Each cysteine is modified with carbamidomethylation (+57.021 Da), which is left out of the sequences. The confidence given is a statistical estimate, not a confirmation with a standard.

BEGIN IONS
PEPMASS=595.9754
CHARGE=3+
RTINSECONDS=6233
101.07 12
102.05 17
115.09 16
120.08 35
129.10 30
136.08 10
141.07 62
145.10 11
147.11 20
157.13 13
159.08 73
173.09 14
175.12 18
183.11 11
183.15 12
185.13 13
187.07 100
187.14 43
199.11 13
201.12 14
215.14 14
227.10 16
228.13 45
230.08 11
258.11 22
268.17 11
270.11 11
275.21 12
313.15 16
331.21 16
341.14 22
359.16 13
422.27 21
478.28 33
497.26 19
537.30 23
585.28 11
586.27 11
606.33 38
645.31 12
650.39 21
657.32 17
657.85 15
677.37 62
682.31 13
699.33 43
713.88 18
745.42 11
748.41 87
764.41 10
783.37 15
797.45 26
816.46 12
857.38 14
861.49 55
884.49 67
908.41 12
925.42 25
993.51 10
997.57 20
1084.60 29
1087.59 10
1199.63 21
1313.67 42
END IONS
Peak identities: 175.12 y1, 331.21 y3, 478.28 y4, 606.33 y5, 677.37 y6, 748.41 y7, 861.49 y8, 1087.59 y10, 228.13 b2, 585.28 b5, 699.33 b6, 925.42 b8, 657.32 y12-17^2+, 682.31 b6-17, 341.14 internal-ENP, 101.07 Imm-Q, 102.05 Imm-E, 120.08 Imm-F
ID: LNIDENPELAAQFGVR, probability 99%
Formula: C78H124N22O26 | Precursor mass error: -0.8 ppm | Bond coverage: 10 of 15 | Measured neutral mass: 1784.904 Da | Stretches of unproven order: L1-N2, I3-E5, P7-E8, G14-V15
Looks chimeric with: ADATINDSLSFLDFKK [z=3] - 147.11 y1, 187.07 b2, 258.11 b3, 275.21 y2, 359.16 b4, 422.27 y3, 537.30 y4, 650.39 y5, 797.45 y6, 884.49 y7, 997.57 y8, 1084.60 y9, 1199.63 y10, 1313.67 y11

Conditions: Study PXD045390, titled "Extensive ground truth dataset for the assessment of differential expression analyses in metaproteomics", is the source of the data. The digest was prepared with trypsin. Fragment spectra were generated by HCD and measured on Orbitrap Exploris 480.